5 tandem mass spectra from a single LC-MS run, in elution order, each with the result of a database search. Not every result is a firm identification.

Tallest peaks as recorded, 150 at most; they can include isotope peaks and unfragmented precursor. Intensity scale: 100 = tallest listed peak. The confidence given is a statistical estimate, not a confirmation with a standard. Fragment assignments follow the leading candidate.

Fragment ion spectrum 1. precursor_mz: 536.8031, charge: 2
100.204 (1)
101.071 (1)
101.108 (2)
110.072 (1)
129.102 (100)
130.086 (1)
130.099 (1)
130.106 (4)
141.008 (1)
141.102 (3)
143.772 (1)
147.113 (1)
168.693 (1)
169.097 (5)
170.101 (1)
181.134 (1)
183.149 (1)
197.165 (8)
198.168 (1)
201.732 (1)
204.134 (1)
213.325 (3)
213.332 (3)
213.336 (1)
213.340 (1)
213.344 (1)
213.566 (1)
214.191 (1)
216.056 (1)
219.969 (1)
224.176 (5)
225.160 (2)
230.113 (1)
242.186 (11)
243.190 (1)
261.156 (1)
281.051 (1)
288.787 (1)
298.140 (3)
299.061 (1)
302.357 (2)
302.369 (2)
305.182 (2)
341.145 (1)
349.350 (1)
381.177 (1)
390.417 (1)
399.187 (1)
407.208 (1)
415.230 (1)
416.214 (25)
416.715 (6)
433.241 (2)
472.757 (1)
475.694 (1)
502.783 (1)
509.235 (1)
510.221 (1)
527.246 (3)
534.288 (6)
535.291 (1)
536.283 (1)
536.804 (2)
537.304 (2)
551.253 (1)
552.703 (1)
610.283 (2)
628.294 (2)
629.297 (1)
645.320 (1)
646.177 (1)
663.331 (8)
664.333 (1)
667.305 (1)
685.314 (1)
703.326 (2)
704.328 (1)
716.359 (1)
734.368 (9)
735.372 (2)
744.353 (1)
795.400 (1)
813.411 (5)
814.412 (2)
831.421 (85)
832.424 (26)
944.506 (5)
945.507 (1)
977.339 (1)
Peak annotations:
  147.113 y1 +K
  204.134 y2 +G
  305.182 y3 +T
  433.241 y4 +Q
  534.288 y5 +T
  663.331 y6 +E
  734.368 y7 +A
  831.421 y8 +P
  416.214 y8++
  944.506 y9 +I
  472.757 y9++
  242.186 b2 +KI
  129.102 y1-H2O
  130.086 y1-NH3
  415.230 y4-H2O
  645.320 y6-H2O
  716.359 y7-H2O
  813.411 y8-H2O
  407.208 y8-H2O++
  224.176 b2-H2O
  225.160 b2-NH3
  261.156 b5-H2O++
  101.108 a1
  214.191 a2
  536.804 prec++
  141.102 PA-CO internal
  169.097 PA internal
  230.113 TQ internal
  298.140 PAE internal
  399.187 PAET internal
  527.246 PAETQ internal
  628.294 PAETQT internal
  101.071 imm(Q)
  130.106 y1-H2O isotope
  170.101 PA internal isotope
  243.190 b2 isotope
  416.715 y8++ isotope
  535.291 y5 isotope
  537.304 prec++ isotope
  629.297 PAETQT internal isotope
  664.333 y6 isotope
  735.372 y7 isotope
  814.412 y8-H2O isotope
  832.424 y8 isotope
  945.507 y9 isotope
Plausible peptides:
* KIPAETQTGK - 0.99
Calculated mass: 1071.5924 Da
Error: -0.7 ppm
Bond coverage: 9 of 9
Source protein: Chaperone protein DnaJ (dnaJ, P50025)
Location: 296-305
Species: Legionella pneumophila
Order not fixed by the main ion series: none

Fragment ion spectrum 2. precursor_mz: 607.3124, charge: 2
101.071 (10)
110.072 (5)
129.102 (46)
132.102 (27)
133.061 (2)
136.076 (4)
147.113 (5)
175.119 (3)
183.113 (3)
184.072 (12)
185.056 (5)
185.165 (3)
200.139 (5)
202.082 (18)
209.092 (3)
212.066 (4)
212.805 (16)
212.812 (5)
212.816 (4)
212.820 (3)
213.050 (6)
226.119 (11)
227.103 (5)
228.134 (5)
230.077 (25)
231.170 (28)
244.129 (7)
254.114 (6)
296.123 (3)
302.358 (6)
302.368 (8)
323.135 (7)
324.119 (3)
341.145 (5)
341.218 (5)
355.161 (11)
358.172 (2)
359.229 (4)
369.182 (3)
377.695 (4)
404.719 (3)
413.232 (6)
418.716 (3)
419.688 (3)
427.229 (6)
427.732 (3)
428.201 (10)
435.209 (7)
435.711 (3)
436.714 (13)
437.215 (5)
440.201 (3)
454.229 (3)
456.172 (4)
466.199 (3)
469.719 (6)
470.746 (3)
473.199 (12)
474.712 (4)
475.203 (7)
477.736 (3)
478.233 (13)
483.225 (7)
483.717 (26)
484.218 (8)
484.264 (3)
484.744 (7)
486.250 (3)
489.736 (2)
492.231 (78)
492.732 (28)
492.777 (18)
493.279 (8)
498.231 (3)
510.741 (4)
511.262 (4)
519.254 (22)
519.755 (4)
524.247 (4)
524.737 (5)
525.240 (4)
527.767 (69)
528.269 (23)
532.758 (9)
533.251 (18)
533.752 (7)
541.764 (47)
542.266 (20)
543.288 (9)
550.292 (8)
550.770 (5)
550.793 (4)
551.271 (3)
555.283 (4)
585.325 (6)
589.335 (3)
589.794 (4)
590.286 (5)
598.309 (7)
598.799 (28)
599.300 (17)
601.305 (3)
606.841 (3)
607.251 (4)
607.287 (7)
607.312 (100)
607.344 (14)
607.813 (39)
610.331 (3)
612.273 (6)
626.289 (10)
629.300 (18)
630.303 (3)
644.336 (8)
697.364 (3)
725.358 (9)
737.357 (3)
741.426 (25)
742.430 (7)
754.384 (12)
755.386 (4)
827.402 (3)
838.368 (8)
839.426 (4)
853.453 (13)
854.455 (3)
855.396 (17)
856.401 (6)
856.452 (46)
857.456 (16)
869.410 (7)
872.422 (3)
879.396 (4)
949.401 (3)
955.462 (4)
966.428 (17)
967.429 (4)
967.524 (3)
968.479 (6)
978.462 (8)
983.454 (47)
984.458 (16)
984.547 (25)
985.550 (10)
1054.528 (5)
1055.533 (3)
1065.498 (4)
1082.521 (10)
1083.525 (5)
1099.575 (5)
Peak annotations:
  132.102 y1 +L
  231.170 y2 +V
  359.229 y3 +Q
  585.325 y5 +PE
  741.426 y6 +R
  856.452 y7 +D
  984.547 y8 +K
  492.777 y8++
  1099.575 y9 +D
  550.292 y9++
  230.077 b2 +ND
  358.172 b3 +K
  473.199 b4 +D
  629.300 b5 +R
  855.396 b7 +PE
  428.201 b7++
  983.454 b8 +Q
  492.231 b8++
  1082.521 b9 +V
  541.764 b9++
  341.218 y3-H2O
  839.426 y7-NH3
  967.524 y8-NH3
  484.264 y8-NH3++
  212.066 b2-H2O
  213.050 b2-NH3
  341.145 b3-NH3
  456.172 b4-NH3
  612.273 b5-NH3
  838.368 b7-NH3
  419.688 b7-NH3++
  966.428 b8-NH3
  483.225 b8-H2O++
  483.717 b8-NH3++
  1065.498 b9-NH3
  532.758 b9-H2O++
  533.251 b9-NH3++
  202.082 a2
  601.305 a5
  827.402 a7
  955.462 a8
  1054.528 a9
  598.309 prec-H2O++
  598.799 prec-NH3++
  607.312 prec++
  200.139 QV-CO internal
  209.092 PE-H2O internal
  227.103 PE internal
  228.134 QV internal
  244.129 DK internal
  355.161 PEQ internal
  454.229 PEQV internal
  498.231 DRPE internal
  511.262 RPEQ internal
  101.071 imm(Q)
  484.218 b8-NH3++ isotope
  492.732 b8++ isotope
  493.279 y8++ isotope
  533.752 b9-NH3++ isotope
  542.266 b9++ isotope
  550.793 y9++ isotope
  599.300 prec-NH3++ isotope
  607.813 prec++ isotope
  630.303 b5 isotope
  742.430 y6 isotope
  856.401 b7 isotope
  857.456 y7 isotope
  967.429 b8-NH3 isotope
  984.458 b8 isotope
  985.550 y8 isotope
  1055.533 a9 isotope
  1083.525 b9 isotope
Plausible peptides:
* NDKDRPEQVL - 0.99
Calculated mass: 1212.6099 Da
Error: +0.3 ppm
Bond coverage: 8 of 9
Order not fixed by the main ion series: P6-E7

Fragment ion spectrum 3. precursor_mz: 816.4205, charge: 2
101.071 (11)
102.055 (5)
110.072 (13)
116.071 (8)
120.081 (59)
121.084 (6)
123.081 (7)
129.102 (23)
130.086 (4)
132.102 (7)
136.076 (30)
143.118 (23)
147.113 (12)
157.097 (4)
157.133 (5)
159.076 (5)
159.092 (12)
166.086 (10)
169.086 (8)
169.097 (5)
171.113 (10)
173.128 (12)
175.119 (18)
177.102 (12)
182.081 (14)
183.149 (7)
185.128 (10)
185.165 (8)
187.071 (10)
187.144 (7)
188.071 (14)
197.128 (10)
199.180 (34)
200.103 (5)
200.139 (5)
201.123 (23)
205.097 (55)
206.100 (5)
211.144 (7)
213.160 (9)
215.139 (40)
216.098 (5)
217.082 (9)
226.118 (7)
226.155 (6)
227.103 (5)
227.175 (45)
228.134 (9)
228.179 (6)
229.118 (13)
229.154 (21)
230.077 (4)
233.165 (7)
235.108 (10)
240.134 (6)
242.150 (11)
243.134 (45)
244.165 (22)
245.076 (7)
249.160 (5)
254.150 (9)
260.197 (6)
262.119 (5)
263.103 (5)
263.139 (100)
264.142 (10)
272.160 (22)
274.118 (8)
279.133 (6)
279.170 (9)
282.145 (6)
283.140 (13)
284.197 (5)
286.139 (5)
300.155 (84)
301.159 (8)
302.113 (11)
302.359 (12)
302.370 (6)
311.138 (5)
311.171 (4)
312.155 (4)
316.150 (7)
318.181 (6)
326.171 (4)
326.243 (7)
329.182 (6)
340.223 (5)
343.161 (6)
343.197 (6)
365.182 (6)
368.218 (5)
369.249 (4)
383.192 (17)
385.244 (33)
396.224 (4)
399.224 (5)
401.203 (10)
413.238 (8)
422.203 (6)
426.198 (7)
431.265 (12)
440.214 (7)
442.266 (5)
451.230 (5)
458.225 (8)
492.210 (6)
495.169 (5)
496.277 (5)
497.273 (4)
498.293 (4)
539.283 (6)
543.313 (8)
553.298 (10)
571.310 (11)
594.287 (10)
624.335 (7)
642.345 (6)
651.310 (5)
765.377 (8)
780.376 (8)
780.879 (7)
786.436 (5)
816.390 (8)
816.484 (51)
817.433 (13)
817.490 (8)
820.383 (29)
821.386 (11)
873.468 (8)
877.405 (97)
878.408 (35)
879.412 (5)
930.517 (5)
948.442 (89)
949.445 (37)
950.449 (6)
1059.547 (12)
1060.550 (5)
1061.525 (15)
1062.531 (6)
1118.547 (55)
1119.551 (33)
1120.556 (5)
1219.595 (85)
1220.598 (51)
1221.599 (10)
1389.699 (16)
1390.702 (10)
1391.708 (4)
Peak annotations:
  175.119 y1 +R
  318.181 y2 +E(+14.02)
  594.287 y4 +EF
  820.383 y6 +PE
  877.405 y7 +G
  948.442 y8 +A
  1061.525 y9 +L
  1118.547 y10 +G
  1219.595 y11 +T
  1389.699 y13 +GI
  243.134 b2 +IE
  300.155 b3 +G
  413.238 b4 +I
  571.310 b6 +TG
  282.145 b3-H2O
  496.277 b5-H2O
  553.298 b6-H2O
  215.139 a2
  272.160 a3
  385.244 a4
  543.313 a6
  143.118 GI-CO internal
  157.133 LA-CO internal
  159.076 TG internal
  171.113 GI internal
  185.128 LA internal
  187.071 EG internal
  226.118 AGP internal
  227.103 PE internal
  242.150 GLA internal
  329.182 GITG internal
  343.197 TGLA internal
  401.203 EGIT internal
  102.055 imm(E)
  120.081 imm(F)
  121.084 imm(F) isotope
  301.159 b3 isotope
  821.386 y6 isotope
  878.408 y7 isotope
  879.412 y7 2nd isotope
  949.445 y8 isotope
  950.449 y8 2nd isotope
  1062.531 y9 isotope
  1119.551 y10 isotope
  1120.556 y10 2nd isotope
  1220.598 y11 isotope
  1221.599 y11 2nd isotope
  1390.702 y13 isotope
  1391.708 y13 2nd isotope
Plausible peptides:
* IEGITGLAGPEEFE(+14.02)R - 0.65
* IEGITGLAGPEE(+14.02)FER - 0.20
Positional isomers that this scan does not fully resolve.

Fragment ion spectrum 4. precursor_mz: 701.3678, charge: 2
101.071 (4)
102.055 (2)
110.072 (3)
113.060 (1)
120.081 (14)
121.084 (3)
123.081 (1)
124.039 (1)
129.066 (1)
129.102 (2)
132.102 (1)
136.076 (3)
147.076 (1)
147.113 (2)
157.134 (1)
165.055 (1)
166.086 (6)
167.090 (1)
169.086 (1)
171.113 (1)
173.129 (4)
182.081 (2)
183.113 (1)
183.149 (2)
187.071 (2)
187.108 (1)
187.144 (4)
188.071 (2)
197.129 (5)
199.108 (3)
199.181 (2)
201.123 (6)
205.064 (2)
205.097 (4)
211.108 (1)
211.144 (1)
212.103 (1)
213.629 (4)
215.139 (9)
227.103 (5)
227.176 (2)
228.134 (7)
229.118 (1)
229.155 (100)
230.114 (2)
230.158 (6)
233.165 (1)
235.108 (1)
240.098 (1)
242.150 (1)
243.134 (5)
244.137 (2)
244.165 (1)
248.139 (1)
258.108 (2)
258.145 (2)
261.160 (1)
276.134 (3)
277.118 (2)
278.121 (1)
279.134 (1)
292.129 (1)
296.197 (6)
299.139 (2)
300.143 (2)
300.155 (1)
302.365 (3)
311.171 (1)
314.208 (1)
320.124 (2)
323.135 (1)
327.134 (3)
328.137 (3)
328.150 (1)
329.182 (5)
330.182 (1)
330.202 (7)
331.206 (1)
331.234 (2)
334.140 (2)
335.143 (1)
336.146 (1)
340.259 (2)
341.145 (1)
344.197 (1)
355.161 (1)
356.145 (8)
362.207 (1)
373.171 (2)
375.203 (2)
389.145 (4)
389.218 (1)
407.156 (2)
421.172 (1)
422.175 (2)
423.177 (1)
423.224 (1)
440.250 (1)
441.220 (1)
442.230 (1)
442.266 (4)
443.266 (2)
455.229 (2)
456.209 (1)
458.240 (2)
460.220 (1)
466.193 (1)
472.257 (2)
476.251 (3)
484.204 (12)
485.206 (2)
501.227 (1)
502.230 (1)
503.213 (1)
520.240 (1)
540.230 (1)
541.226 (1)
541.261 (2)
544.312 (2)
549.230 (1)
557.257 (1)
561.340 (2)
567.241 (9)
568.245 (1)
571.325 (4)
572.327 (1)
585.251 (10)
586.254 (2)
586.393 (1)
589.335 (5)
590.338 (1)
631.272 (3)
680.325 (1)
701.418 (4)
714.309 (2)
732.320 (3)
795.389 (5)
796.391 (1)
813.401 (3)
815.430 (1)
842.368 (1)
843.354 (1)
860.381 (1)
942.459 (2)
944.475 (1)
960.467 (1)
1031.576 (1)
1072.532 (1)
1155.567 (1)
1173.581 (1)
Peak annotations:
  132.102 y1 +L
  229.155 y2 +P
  330.202 y3 +T
  813.401 y7
  960.467 y8 +F
  215.139 b2 +IT
  314.208 b3 +V
  442.266 b4 +Q
  589.335 b5 +F
  815.430 b7 +PE
  944.475 b8 +E
  1072.532 b9 +Q
  1173.581 b10 +T
  211.144 y2-H2O
  440.250 y4-H2O
  795.389 y7-H2O
  942.459 y8-H2O
  197.129 b2-H2O
  296.197 b3-H2O
  571.325 b5-H2O
  1155.567 b10-H2O
  187.144 a2
  561.340 a5
  171.113 TP-CO internal
  173.129 TV-CO internal
  183.113 TV-H2O internal
  199.108 TP internal
  201.123 TV internal
  212.103 QT-H2O internal
  227.103 PE internal
  228.134 VQ internal
  230.114 QT internal
  240.098 EQ-H2O internal
  248.139 QF-CO internal
  258.108 EQ internal
  276.134 QF internal
  311.171 TVQ-H2O internal
  329.182 TVQ internal
  356.145 PEE internal
  375.203 VQF internal
  456.209 EQTP internal
  472.257 VQFP internal
  476.251 TVQF internal
  484.204 PEEQ internal
  502.230 QFPE internal
  503.213 FPEE internal
  585.251 PEEQT internal
  101.071 imm(Q)
  102.055 imm(E)
  120.081 imm(F)
  121.084 imm(F) isotope
  230.158 y2 isotope
  330.182 TVQ internal isotope
  331.206 y3 isotope
  443.266 b4 isotope
  485.206 PEEQ internal isotope
  572.327 b5-H2O isotope
  586.254 PEEQT internal isotope
  590.338 b5 isotope
  796.391 y7-H2O isotope
Plausible peptides:
* ITVQFPEEQTPL - 0.99
Calculated mass: 1400.7187 Da
Error: +1.6 ppm
Bond coverage: 9 of 11
Source protein: NADH-quinone oxidoreductase subunit I (nuoI, Q5ZRU6)
Location: 36-47
Species: Legionella pneumophila
Order not fixed by the main ion series: I1-T2, P6-E7

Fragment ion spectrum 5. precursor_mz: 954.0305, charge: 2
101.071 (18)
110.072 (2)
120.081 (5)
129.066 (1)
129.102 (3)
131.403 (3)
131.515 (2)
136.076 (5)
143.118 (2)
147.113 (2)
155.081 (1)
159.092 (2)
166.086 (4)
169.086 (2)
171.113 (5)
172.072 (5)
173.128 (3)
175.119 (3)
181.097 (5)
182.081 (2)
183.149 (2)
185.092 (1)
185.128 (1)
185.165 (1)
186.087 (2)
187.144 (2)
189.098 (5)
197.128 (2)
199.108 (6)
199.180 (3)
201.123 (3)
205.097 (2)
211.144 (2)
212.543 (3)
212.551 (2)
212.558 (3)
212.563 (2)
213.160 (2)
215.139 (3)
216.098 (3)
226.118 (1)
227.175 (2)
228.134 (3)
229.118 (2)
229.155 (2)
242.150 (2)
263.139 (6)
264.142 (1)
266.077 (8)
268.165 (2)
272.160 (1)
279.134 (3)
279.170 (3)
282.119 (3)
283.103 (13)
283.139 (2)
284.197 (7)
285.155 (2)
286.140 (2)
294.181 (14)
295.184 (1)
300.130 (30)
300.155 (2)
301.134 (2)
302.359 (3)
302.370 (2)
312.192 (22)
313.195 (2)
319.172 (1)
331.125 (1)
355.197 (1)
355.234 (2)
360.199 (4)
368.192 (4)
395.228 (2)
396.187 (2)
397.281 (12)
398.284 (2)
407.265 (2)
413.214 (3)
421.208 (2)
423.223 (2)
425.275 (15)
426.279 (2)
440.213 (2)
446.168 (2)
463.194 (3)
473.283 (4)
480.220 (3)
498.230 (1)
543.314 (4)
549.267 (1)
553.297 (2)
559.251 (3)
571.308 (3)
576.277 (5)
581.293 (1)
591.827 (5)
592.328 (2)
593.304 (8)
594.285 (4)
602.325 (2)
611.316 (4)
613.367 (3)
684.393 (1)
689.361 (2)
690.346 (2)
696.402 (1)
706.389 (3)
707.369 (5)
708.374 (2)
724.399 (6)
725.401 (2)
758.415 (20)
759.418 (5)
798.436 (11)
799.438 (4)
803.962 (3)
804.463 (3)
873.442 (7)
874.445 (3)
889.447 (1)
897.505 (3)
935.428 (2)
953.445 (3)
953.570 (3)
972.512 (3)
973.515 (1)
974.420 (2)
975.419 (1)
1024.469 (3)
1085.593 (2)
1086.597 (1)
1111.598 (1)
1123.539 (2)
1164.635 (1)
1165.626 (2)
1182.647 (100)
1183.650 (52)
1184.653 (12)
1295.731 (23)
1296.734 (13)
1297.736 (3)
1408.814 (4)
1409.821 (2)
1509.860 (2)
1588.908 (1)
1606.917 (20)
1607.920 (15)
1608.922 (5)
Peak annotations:
  175.119 y1 +R
  360.199 y3 +GQ
  473.283 y4 +I
  602.325 y5 +E
  758.415 y7 +GV
  873.442 y8 +D
  972.512 y9 +V
  1085.593 y10 +L
  1182.647 y11 +P
  591.827 y11++
  1295.731 y12 +I
  1408.814 y13 +I
  1509.860 y14 +T
  1606.917 y15 +P
  803.962 y15++
  172.072 b2 +NG
  300.130 b3 +Q
  498.230 b5 +PT
  611.316 b6 +I
  724.399 b7 +I
  1164.635 y11-H2O
  1165.626 y11-NH3
  696.402 y13-NH3++
  1588.908 y15-H2O
  282.119 b3-H2O
  283.103 b3-NH3
  480.220 b5-H2O
  593.304 b6-H2O
  594.285 b6-NH3
  706.389 b7-H2O
  707.369 b7-NH3
  143.118 IG-CO internal
  171.113 IG internal
  181.097 PT-H2O internal
  183.149 IP-CO internal
  185.165 LV-CO internal
  186.087 GQ internal
  187.144 TI-CO internal
  197.128 TI-H2O internal
  199.108 PT internal
  199.180 II-CO internal
  201.123 VE-CO internal
  211.144 IP internal
  213.160 LV internal
  215.139 TI internal
  226.118 QP internal
  227.175 II internal
  229.118 VE internal
  283.139 GQP internal
  286.140 GVE internal
  294.181 PTI-H2O internal
  300.155 EIG internal
  312.192 PTI internal
  425.275 PTII internal
  101.071 imm(Q)
  295.184 PTI-H2O internal isotope
  301.134 b3 isotope
  313.195 PTI internal isotope
  426.279 PTII internal isotope
  592.328 y11++ isotope
  708.374 b7-NH3 isotope
  725.401 b7 isotope
  759.418 y7 isotope
  804.463 y15++ isotope
  874.445 y8 isotope
  973.515 y9 isotope
  1086.597 y10 isotope
  1183.650 y11 isotope
  1184.653 y11 2nd isotope
  1296.734 y12 isotope
  1297.736 y12 2nd isotope
  1409.821 y13 isotope
  1607.920 y15 isotope
  1608.922 y15 2nd isotope
Plausible peptides:
* NGQPTIIPLVDGVEIGQR picked at isotope +1 - 0.99
Calculated mass: 1905.0320 Da
Bond coverage: 14 of 17
Order not fixed by the main ion series: N1-G2, G12-V13, G16-Q17

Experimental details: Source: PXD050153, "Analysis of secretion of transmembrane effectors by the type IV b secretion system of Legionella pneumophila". The sample was taken from Legionella pneumophila. Sucrose gradient membrane fractionation into 12 fractions, optional 8 M urea extraction, SDS-PAGE, in-gel trypsin/chymotrypsin digestion; Easy-nLC 1200 reversed phase 57 or 87 min gradient, Q Exactive HF data-dependent HCD. Digestion: trypsin. Fragmentation | HCD.